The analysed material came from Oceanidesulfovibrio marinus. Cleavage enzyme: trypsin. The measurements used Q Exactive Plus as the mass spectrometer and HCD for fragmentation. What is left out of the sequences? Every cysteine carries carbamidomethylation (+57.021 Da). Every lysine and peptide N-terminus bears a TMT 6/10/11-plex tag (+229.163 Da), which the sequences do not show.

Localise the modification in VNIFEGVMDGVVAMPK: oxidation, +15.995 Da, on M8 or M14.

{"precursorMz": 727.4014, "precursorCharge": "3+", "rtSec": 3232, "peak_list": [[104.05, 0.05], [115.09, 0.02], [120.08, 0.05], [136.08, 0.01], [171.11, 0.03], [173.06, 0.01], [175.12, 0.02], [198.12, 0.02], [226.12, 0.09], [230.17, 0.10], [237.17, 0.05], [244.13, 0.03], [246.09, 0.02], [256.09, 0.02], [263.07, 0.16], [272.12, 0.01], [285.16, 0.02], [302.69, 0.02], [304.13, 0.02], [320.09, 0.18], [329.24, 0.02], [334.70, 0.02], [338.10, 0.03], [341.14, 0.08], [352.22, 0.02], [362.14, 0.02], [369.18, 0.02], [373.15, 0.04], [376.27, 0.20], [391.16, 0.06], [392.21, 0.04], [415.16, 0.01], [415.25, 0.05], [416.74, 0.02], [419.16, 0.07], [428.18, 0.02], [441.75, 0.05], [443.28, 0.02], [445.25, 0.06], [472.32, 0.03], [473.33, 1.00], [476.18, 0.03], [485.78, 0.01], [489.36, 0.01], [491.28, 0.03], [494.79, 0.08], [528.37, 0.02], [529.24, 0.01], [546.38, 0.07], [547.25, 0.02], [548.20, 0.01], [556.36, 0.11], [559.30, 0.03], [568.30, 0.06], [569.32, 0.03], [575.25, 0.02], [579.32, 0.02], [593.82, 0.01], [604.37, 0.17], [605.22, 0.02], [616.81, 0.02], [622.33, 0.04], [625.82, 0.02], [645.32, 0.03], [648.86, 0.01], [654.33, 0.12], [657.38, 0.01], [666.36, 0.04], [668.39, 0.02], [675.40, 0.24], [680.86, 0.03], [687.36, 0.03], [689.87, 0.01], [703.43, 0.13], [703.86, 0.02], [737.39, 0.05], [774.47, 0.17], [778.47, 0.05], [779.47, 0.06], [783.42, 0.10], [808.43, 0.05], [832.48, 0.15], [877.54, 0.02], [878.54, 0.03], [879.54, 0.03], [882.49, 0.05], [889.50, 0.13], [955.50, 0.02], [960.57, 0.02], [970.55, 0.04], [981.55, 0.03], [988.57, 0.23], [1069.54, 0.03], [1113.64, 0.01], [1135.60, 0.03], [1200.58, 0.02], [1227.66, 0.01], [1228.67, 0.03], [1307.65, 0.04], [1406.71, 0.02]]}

The site of modification is M8; the peptide is VNIFEGVM(+15.99)DGVVAMPK. ion(s): y3+ at 604.37, y4+ at 675.40 and y5+ at 774.47 | fits: M8 | does not fit: M14.

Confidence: 0.99
What each peak is:
376.27	y1+
473.33	y2+
237.17	y2++
604.37	y3+
302.69	y3++
675.40	y4+
774.47	y5+
329.24	b1+
443.28	b2+
556.36	b3+
703.43	b4+
832.48	b5+
889.50	b6+
988.57	b7+
1135.60	b8+
1307.65	b10+
1406.71	b11+
970.55	b7-H2O+
528.37	a3+
960.57	a7+
171.11	VA internal
173.06	DG internal
263.07	M(+15.99)D internal
272.12	DGV internal
304.13	GVM(+15.99) internal
320.09	M(+15.99)DG internal
362.14	VM(+15.99)D internal
419.16	GVM(+15.99)D internal
104.05	immonium M
120.08	immonium F
230.17	cleaved tag